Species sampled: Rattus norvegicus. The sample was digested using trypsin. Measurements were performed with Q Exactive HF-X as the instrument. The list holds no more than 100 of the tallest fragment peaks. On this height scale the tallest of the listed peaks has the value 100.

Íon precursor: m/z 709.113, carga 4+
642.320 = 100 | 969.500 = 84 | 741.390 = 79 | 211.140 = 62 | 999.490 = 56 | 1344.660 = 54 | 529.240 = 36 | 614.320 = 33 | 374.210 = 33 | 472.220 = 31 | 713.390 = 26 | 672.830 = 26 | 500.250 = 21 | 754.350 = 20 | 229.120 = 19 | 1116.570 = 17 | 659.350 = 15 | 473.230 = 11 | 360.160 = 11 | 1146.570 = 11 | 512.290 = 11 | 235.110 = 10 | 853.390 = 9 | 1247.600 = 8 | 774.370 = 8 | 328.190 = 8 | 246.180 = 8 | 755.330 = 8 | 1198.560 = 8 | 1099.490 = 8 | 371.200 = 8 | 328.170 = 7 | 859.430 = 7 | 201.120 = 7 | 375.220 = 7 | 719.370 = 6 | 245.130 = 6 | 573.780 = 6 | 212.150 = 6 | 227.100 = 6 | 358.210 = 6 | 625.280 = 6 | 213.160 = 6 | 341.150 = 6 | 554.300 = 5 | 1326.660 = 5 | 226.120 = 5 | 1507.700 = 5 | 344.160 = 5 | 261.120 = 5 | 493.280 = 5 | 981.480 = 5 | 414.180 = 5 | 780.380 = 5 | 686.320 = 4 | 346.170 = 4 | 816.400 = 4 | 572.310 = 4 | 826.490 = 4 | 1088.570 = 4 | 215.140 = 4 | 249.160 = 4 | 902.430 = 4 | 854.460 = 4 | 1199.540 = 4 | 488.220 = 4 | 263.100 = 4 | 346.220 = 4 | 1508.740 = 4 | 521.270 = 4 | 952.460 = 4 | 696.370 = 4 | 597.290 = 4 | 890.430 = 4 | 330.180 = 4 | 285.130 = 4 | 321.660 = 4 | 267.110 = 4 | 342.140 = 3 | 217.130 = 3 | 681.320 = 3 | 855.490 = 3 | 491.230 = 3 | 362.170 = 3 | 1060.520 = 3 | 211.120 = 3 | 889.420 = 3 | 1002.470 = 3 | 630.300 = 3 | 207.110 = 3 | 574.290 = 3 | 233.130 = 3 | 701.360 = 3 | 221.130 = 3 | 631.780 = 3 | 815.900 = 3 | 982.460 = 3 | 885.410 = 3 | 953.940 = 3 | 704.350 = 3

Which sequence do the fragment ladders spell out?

From precursor m/z 709.113 and charge 4+, the neutral mass comes to 2832.423 Da.

y ions in order from the C-terminus, measured from water plus a proton (19.018):
y2 246.180: +227.162 = a gap that may be K + V (this step gives no order)
y3 375.220: +129.040 = E
y4 512.290: +137.070 = H
y5 659.350: +147.060 = F
y6 774.370: +115.020 = D
y7 902.430: +128.060 = Q
y8 999.490: +97.060 = P
y9 1146.570: +147.080 = F
y10 1247.600: +101.030 = T
y11 1344.660: +97.060 = P
From the final y ion to the whole peptide (MH+): 1488.77 = unidentified residues

b series, N-terminal end first, starting from the mass of a proton (1.007):
b 472.220: +471.213 = unidentified residues
b 529.240: +57.020 = G
b 642.320: +113.080 = L/I
b 741.390: +99.070 = V
b 854.460: +113.070 = L/I
b 969.500: +115.040 = D
b 1116.570: +147.070 = F

From b 1116.570, y 1344.660 and the neutral mass: 373.21 = unidentified residues

That gives [471.213 Da]GLVLDF[373.21 Da]PTFPQDFHE[227.162 Da]; these steps do not settle the rest. Leu and Ile weigh the same, so both are written L.

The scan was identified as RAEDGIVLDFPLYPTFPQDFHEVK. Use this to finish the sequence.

471.213 = RAED (calculated 471.208)
373.21 = PLY (calculated 373.200)
227.162 = VK (calculated 227.163)
Its calculated mass is 2832.412 Da, and the precursor gives 2832.423.

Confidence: confident, 99%
Fragment assignments: 642.320 is b6, 969.500 is b9, 741.390 is b7, 999.490 is y8, 1344.660 is y11, 529.240 is b5, 374.210 is PLY internal, 472.220 is b4, 713.390 is a7, 672.830 is y11 2+, 500.250 is y8 2+, 754.350 is y12 2+, 229.120 is LD internal, 1116.570 is b10, 659.350 is y5, 1146.570 is y9, 512.290 is y4, 1247.600 is y10, 774.370 is y6, 246.180 is y2, 371.200 is b7 2+, 859.430 is y14 2+, 375.220 is y3, 245.130 is FP internal, 573.780 is y9 2+, 358.210 is FPL internal, 213.160 is IV internal, 1326.660 is y11-H2O, 226.120 is PQ internal, 1507.700 is y12, 344.160 is YPT-H2O internal, 981.480 is y8-H2O, 414.180 is FHE internal, 572.310 is PLYPT internal, 1088.570 is a10, 902.430 is y7, 854.460 is b8, 263.100 is DF internal, 952.460 is b9-NH3, 330.180 is y5 2+, 321.660 is b6 2+, 267.110 is HE internal, 362.170 is YPT internal, 211.120 is b2-NH3, 982.460 is y8-NH3, 885.410 is y7-NH3